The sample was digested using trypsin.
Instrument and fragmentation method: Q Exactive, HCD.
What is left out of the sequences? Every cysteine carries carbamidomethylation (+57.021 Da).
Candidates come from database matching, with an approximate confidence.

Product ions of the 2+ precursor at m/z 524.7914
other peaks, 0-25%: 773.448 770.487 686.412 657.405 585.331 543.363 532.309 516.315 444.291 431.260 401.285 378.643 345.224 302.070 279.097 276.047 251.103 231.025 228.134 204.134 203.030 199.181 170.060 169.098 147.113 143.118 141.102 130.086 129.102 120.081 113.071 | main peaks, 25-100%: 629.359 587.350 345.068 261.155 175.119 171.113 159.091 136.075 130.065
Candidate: YDLNVVGIR
Certainty: almost certain
Other contenders: none close
Modifications: none
Chemical formula: C47H77N13O14
Intensity explained: 20%
Bonds covered: 6 of 8
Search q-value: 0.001
Measured neutral mass: 1047.568 Da
Residues whose order the peaks leave open: Y1-D2, G7-I8
Assigned peaks:
- imm Y, 136.075
- y_1, 175.119
- a_2, 251.103
- b_2, 279.097
- y_3, 345.224
- y_4, 444.291
- y_5, 543.363
- y_6, 657.405
- y_7, 770.487